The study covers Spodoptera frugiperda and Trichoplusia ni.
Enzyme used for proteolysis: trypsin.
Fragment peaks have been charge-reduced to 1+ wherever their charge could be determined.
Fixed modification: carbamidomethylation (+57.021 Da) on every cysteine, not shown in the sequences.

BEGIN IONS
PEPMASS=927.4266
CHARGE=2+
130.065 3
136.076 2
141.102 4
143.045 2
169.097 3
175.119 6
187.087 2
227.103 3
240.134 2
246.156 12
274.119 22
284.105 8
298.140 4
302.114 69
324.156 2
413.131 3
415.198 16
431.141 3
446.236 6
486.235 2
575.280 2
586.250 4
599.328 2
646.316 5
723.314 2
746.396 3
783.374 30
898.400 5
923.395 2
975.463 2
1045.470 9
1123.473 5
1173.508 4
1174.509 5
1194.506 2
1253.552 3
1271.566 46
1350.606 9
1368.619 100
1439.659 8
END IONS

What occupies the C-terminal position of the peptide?
R, that is, arginine.

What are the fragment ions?
175.119 y1; 246.156 y2; 446.236 y4; 575.280 y5; 646.316 y6; 783.374 y7; 898.400 y8; 1045.470 y9; 1174.509 y10; 1271.566 y11; 1368.619 y12; 1439.659 y13; 302.114 b2; 415.198 b3; 486.235 b4; 1253.552 y11-H2O; 1350.606 y12-H2O; 284.105 b2-H2O; 274.119 a2; 141.102 int. AP-CO; 169.097 int. AP; 227.103 int. PE; 324.156 int. PPE; 586.250 int. PPEFD; 723.314 int. PPEFDH

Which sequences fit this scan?
DWIAPPEFDHAEAEAR
Certainty: confident

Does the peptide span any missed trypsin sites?
Missed cleavages: none.

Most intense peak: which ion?
m/z 1368.619, ion y12, the last 12 residues (PPEFDHAEAEAR), charge 1+.

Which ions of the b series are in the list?
b2, b3 and b4.

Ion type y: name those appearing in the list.
y1, y2, y4, y5, y6, y7, y8, y9, y10, y11, y12 and y13.